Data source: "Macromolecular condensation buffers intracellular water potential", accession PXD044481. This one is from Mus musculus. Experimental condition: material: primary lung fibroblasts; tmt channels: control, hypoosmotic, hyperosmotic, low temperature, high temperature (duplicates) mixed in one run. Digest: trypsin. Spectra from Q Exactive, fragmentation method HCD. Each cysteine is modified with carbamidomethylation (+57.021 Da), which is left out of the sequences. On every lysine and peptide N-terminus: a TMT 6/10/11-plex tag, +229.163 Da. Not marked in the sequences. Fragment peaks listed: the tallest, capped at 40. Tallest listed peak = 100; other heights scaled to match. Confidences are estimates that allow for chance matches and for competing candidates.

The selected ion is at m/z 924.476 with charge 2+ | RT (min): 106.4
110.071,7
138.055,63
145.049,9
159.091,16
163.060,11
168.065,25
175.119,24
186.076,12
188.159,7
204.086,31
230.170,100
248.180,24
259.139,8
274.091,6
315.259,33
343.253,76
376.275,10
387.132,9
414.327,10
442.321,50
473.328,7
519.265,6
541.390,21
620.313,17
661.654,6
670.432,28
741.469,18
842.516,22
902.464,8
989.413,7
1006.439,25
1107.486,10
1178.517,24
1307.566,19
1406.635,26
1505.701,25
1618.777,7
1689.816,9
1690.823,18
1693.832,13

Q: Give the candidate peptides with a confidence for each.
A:
#1 LVVEATPCETGWTR, confident

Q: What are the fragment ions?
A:
- cleaved tag, 230.17
- b1+, 343.25
- b2+, 442.32
- a1+, 315.26
- b4+, 670.43
- y12+, 1406.64
- y8+, 1006.44
- y13+, 1505.70
- y10+, 1178.52
- y1+, 175.12
- b6+, 842.52
- b3+, 541.39
- y11+, 1307.57
- b5+, 741.47
- y5+, 620.31
- imm(W), 159.09
- y9+, 1107.49
- a2+, 414.33
- internal PCE, 387.13
- y2-NH3+, 259.14
- y8-NH3+, 989.41
- y4+, 519.27

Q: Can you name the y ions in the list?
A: y1, y4, y5, y8, y9, y10, y11, y12 and y13.